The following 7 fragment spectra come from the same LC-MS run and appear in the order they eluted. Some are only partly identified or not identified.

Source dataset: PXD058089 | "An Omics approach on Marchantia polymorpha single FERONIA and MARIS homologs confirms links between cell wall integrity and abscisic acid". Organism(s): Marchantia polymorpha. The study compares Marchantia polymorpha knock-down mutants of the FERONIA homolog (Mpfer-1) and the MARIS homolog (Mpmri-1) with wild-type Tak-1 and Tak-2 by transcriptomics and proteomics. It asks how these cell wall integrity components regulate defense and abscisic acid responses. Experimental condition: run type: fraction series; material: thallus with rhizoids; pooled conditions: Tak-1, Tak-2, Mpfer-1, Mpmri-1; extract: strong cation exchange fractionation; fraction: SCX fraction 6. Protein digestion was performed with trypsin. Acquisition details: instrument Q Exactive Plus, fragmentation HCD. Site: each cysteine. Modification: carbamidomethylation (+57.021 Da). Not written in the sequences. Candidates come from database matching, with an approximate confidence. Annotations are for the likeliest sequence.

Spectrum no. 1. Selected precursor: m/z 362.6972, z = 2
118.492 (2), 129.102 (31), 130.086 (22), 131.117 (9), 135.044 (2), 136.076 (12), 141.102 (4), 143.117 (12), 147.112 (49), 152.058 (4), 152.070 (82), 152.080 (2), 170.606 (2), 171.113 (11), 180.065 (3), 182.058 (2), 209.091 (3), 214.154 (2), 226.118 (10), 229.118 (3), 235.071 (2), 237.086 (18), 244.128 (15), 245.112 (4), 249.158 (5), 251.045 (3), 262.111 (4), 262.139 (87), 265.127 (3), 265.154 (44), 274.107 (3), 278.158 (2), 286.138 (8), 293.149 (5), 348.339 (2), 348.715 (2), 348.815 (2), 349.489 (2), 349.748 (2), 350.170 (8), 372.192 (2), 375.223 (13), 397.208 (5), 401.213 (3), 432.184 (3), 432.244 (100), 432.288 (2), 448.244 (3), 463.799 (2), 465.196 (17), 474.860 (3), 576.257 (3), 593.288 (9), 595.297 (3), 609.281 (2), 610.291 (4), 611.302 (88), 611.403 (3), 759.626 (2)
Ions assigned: -
Match: no reliable match

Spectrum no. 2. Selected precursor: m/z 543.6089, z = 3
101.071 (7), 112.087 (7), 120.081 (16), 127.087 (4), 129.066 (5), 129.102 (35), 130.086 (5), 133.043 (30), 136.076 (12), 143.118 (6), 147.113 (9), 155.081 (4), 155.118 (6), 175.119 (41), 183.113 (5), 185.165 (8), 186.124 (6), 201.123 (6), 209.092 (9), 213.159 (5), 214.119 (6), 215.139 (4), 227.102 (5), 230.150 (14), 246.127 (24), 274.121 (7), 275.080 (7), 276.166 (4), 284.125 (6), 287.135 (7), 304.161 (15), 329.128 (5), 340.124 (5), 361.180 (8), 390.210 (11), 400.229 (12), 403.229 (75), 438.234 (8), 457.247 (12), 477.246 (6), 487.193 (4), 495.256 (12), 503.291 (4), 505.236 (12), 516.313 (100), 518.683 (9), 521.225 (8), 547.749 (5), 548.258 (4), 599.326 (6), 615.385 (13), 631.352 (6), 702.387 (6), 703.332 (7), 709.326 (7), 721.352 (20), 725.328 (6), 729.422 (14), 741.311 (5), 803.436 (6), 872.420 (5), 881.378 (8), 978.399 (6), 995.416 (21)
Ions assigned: -
Match: unknown

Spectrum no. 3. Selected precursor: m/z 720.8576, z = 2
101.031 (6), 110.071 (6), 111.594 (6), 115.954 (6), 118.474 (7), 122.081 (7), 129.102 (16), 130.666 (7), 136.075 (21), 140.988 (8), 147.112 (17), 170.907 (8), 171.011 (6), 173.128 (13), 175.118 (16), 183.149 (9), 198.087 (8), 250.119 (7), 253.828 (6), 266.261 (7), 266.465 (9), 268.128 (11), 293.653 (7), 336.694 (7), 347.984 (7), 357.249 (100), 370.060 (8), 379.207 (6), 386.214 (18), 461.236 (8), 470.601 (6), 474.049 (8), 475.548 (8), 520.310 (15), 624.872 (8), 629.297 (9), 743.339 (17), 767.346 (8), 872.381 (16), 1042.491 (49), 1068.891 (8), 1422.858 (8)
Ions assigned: -
Match: not identified

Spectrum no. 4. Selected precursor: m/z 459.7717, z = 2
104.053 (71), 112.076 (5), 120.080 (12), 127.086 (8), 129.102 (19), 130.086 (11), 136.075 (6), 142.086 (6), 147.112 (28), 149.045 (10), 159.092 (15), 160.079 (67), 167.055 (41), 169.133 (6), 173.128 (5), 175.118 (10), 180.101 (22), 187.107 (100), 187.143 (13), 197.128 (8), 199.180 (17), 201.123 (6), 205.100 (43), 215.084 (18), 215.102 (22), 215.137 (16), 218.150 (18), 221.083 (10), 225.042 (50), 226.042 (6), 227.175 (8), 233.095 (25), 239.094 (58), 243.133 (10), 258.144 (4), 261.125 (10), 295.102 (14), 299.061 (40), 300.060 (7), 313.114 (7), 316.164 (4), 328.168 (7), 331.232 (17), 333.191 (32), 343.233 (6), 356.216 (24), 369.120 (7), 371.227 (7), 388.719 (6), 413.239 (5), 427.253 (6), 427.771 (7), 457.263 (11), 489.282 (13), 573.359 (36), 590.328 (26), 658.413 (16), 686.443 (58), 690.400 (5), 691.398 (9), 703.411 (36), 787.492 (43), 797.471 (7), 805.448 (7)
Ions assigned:
104.053  imm. M
129.102  y1-18
130.086  y1-17
147.112  y1
201.123  y2-17
205.100  a2
215.084  b2-18
218.150  y2
233.095  b2
328.168  b3-18
331.232  y3
356.216  LIE internal
427.253  IEIA internal
457.263  TLIE internal
573.359  y5
686.443  y6
787.492  y7
Match: MTLIEIAK
Estimated probability: 90%

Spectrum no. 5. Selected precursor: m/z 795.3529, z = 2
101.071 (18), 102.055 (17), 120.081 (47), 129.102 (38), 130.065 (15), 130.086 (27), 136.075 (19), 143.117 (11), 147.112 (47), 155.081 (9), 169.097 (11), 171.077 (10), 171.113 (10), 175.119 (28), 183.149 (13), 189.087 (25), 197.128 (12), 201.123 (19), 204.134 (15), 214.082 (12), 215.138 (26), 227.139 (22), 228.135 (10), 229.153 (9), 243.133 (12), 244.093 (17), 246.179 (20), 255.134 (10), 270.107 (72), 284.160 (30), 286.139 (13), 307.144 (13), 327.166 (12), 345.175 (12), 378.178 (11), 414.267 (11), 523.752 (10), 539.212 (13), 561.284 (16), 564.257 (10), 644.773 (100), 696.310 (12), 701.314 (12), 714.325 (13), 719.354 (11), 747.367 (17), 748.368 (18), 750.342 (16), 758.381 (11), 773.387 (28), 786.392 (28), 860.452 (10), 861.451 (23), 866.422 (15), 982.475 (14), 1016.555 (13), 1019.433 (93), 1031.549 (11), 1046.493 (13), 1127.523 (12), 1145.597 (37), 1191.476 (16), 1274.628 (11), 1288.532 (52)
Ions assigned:
129.102  y1-18
130.086  y1-17
147.112  y1
171.077  b2-18
189.087  b2
270.107  PGD internal
284.160  b3-18
307.144  y2
378.178  y3
539.212  PGDPGD internal
564.257  y4
644.773  y11^2
701.314  y12^2
750.342  y5
1019.433  y8
1191.476  y10
1288.532  y11
Match: TSLPGDPGDWWACK
Estimated probability: 99%

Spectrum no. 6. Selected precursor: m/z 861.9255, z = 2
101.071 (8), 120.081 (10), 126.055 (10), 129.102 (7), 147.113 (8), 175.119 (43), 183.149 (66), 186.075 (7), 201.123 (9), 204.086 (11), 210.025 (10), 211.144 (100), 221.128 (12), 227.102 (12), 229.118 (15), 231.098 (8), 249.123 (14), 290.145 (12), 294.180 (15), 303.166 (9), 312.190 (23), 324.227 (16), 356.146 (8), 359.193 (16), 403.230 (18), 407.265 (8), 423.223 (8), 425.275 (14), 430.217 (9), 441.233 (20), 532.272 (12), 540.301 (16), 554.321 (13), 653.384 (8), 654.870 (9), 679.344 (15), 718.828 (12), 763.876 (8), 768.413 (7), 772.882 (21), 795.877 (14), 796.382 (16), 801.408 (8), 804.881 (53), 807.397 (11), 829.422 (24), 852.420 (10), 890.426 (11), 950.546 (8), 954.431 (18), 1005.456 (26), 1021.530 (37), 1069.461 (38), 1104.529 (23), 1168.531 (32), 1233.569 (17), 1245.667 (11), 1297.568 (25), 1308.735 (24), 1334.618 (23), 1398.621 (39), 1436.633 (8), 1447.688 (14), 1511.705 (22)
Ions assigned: -
Match: unassigned

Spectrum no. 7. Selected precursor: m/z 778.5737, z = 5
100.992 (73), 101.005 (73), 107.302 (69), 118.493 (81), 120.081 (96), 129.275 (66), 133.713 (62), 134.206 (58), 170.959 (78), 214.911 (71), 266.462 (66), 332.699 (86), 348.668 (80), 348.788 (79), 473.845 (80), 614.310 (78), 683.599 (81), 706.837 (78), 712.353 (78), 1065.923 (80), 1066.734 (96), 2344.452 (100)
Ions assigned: -
Match: unknown